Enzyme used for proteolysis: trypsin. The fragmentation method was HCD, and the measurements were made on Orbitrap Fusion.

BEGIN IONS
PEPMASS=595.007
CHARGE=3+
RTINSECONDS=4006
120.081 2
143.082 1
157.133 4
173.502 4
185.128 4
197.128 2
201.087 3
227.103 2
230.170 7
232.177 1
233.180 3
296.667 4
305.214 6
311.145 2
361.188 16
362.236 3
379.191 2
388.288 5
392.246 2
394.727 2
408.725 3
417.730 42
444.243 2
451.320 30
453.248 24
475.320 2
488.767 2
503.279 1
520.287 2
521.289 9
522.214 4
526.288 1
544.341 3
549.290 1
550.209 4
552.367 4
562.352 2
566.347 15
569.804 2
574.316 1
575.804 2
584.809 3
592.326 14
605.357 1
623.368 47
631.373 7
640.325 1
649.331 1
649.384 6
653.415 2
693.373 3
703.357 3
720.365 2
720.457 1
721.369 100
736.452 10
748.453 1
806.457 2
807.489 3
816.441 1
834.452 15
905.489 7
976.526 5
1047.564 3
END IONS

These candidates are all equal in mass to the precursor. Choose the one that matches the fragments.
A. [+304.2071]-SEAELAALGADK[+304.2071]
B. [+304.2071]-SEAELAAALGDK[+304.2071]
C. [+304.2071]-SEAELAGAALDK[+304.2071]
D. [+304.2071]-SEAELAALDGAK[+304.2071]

Answer: B
Matched b and y ions by option: 10 for A, 13 for B, 8 for C and 9 for D.

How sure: confident
Matched peaks: {"451.320": "y1", "566.347": "y2", "623.368": "y3", "736.452": "y4", "807.489": "y5", "392.246": "b1", "521.289": "b2", "592.326": "b3", "721.369": "b4", "834.452": "b5", "905.489": "b6", "976.526": "b7", "1047.564": "b8", "605.357": "y3-H2O", "503.279": "b2-H2O", "574.316": "b3-H2O", "703.357": "b4-H2O", "816.441": "b5-H2O", "693.373": "a4", "806.457": "a5", "143.082": "int(AA)", "157.133": "int(LA-CO)", "185.128": "int(LA)", "201.087": "int(EA)", "305.214": "intact tag"}